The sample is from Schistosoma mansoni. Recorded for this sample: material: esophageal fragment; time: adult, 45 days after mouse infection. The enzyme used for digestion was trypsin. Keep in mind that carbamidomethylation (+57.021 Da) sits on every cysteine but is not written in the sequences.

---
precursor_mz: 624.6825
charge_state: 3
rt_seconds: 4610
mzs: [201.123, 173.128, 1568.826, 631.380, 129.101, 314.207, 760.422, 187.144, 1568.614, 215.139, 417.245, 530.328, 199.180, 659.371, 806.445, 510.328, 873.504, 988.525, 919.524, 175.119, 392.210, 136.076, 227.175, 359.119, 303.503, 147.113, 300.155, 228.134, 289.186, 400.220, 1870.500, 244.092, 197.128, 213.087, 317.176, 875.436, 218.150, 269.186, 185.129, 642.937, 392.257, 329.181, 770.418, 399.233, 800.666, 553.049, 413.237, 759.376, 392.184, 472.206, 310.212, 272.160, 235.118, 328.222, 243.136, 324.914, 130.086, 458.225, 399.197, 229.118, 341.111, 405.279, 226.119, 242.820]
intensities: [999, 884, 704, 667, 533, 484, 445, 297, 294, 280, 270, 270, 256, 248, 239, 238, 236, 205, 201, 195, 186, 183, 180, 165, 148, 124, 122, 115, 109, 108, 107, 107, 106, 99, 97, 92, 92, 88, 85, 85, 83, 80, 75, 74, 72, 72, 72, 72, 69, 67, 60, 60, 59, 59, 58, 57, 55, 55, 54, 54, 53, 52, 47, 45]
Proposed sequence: SLLITINEDLETLQAAK - very high, 99%
PTMs: none
Theoretical neutral mass: 1871.0252 Da
Explained intensity: 66%
Bond coverage: 11 of 16
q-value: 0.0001
Observed mass: 1871.026 Da
Interpreted peaks:
ion	m/z
y1	147.113
y2	218.150
y3	289.186
y4	417.245
y5	530.328
y6	631.380
y7	760.422
y8	873.504
y9	988.525
b2	201.123
b3	314.207
y1-H2O	129.101
y1-NH3	130.086
y3-NH3	272.160
y4-H2O	399.233
y4-NH3	400.220
b5-H2O	510.328
a2	173.128
int(IT-CO)	187.144
int(IT-H2O)	197.128
int(LL-CO)	199.180
int(IT)	215.139
int(LL)	227.175
int(IN)	228.134
int(DL)	229.118
int(LE)	243.136
int(NE)	244.092
int(LIT-H2O)	310.212
int(LIT)	328.222
int(TIN)	329.181
int(NED-H2O)	341.111
int(NED)	359.119
int(TINE)	458.225
int(INED)	472.206